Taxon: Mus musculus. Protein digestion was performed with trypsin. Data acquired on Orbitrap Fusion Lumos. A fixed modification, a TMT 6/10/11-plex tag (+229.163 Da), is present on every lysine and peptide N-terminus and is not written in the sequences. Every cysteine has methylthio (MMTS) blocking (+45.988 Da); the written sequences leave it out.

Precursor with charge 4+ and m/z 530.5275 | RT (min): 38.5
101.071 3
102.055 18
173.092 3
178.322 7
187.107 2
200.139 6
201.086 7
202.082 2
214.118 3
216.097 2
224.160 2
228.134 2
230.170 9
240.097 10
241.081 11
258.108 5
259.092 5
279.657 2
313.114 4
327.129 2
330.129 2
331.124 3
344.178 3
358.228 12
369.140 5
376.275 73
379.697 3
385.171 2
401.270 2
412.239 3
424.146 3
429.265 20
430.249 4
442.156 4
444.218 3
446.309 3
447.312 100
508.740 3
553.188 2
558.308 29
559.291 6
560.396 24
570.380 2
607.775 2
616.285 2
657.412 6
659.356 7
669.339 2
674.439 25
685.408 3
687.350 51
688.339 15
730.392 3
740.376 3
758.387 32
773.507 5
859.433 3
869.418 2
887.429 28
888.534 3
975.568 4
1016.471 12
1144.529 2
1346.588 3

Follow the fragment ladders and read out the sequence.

From precursor m/z 530.5275 and charge 4+, the neutral mass comes to 2118.081 Da.

Reading from the C-terminal end, the y series starts at water plus a proton (19.018):
y1 376.275: +357.257 = K(+229.16)
y2 447.312: +71.037 = A
y3 560.396: +113.084 = L/I
y4 674.439: +114.043 = N
y5 773.507: +99.068 = V
y6 888.534: +115.027 = perhaps D
y7 975.568: +87.034 = S
Beyond the last y ion, up to the whole peptide (MH+): 1143.52 = a gap, not read here

b ladder as read from the N-terminus, with a proton (1.007) as the base:
b1 358.228: +357.221 = Q with the terminal +229.16
b2 429.265: +71.037 = A
b3 558.308: +129.043 = E
b4 687.350: +129.042 = E
b5 758.387: +71.037 = A
b6 887.429: +129.042 = E
b7 1016.471: +129.042 = E
b8 1144.529: +128.058 = Q
b10 1346.588: +202.059 = a gap that fits A + M, or D + S (order open)

Together the steps give QAEEAEEQS{115.027}VNLAK, with each open stretch written as its mass. I and L are not distinguished.

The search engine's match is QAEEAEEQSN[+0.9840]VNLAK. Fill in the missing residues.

115.027: N[+0.9840], 115.027 by calculation
The whole peptide comes to 2118.085 Da, against 2118.081 measured.

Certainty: very high
Assigned peaks:
y1+: 376.275
y2+: 447.312
y2++: 224.160
y3+: 560.396
y4+: 674.439
y5+: 773.507
y6+: 888.534
y7+: 975.568
b1+: 358.228
b2+: 429.265
b3+: 558.308
b4+: 687.350
b5+: 758.387
b6+: 887.429
b7+: 1016.471
b8+: 1144.529
b10+: 1346.588
y4-NH3+: 657.412
b2-NH3+: 412.239
b4-H2O+: 669.339
b5-H2O+: 740.376
b6-H2O+: 869.418
a2+: 401.270
a4+: 659.356
a5+: 730.392
a6+: 859.433
int. AE-CO: 173.092
int. NL-CO: 200.139
int. AE: 201.086
int. VN: 214.118
int. QS: 216.097
int. NL: 228.134
int. EQ-H2O: 240.097
int. EE-H2O: 241.081
int. EQ: 258.108
int. EE: 259.092
int. QSN[+0.9840]-H2O: 313.114
int. AEE: 330.129
int. QSN[+0.9840]: 331.124
imm(Q): 101.071
imm(E): 102.055
cleaved tag: 230.170